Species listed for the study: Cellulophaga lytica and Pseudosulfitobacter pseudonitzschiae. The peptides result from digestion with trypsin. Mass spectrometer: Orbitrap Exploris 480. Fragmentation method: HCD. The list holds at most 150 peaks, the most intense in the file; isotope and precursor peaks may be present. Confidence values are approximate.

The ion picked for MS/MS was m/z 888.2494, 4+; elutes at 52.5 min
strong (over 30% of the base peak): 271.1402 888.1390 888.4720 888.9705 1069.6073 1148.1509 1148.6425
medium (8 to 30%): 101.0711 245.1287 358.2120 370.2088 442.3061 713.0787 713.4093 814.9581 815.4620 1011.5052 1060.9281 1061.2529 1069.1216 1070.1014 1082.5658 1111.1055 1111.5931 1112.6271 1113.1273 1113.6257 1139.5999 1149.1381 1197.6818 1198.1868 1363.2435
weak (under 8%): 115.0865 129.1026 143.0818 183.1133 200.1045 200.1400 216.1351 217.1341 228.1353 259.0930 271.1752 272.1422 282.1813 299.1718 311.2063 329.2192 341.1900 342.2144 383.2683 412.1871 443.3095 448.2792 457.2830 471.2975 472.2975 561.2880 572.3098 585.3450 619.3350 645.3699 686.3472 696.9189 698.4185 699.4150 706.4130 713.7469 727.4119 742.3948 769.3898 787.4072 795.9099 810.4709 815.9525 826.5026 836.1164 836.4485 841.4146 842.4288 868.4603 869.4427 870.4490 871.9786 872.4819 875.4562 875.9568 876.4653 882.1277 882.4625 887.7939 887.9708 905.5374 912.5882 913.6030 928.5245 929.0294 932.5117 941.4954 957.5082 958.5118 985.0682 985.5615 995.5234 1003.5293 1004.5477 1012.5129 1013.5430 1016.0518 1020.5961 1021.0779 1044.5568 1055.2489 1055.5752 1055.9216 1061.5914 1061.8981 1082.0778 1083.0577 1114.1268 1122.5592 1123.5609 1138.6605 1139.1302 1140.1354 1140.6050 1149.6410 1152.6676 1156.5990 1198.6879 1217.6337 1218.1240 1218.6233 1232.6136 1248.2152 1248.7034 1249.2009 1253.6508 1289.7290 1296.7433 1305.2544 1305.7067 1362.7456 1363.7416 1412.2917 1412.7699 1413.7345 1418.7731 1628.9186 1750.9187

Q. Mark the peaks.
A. imm. Q = 101.07, a2 = 115.09, y1-H2O = 129.10, b2 = 143.08, int AQ = 200.10, int QV-CO = 200.14, int PF-CO = 217.13, int QV = 228.14, int PF = 245.13, b3 = 271.14, b3 13C = 272.14, int PAL = 282.18, int AQV = 299.17, y9(3+) = 342.21, int PFI = 358.21, b4 = 370.21, y4 = 448.28, int VPFI = 457.28, int PFIVD = 572.31, y5 = 585.35, y12(2+) = 645.37, int PFIVDN = 686.35, y6 = 698.42, a7 = 699.42, y20(3+) = 713.08, y20(3+) 13C = 713.41, y20(3+) 13C2 = 713.75, b7 = 727.41, y15(2+) = 814.96, y15(2+) 13C = 815.46, y16(2+) = 871.98, y16(2+) 13C = 872.48, y17(2+) = 928.52, y17(2+) 13C = 929.03, b9 = 941.50, y18(2+) = 985.07, y18(2+) 13C = 985.56, y19(2+) = 1020.60, y30(3+) = 1060.93, y20(2+) = 1069.12, y21(2+) = 1112.63, y21(2+) 13C = 1113.13, y21(2+) 13C2 = 1113.63, y21(2+) 13C3 = 1114.13, y22-H2O(2+) = 1139.13, y22(2+) = 1148.15, y22(2+) 13C = 1148.64, y22(2+) 13C2 = 1149.14, y22(2+) 13C3 = 1149.64, y11 = 1152.67, b11 = 1156.60, y23(2+) = 1197.68, y23(2+) 13C = 1198.19, y23(2+) 13C2 = 1198.69, y24(2+) = 1248.22, y12 = 1289.73, y26(2+) = 1362.75, y26(2+) 13C = 1363.24, y26(2+) 13C2 = 1363.74, y27(2+) = 1412.29, b14 = 1413.73, y13 = 1418.77, y15 = 1628.92

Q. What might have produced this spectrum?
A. AAQVPFIVDNTVASPALLNPIEHGANLVIHSLTK (prob. 90%)

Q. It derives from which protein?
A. O-acetylhomoserine/O-acetylserine sulfhydrylase (Celly_1964, F0RD85, Cellulophaga lytica), residues 174 to 207.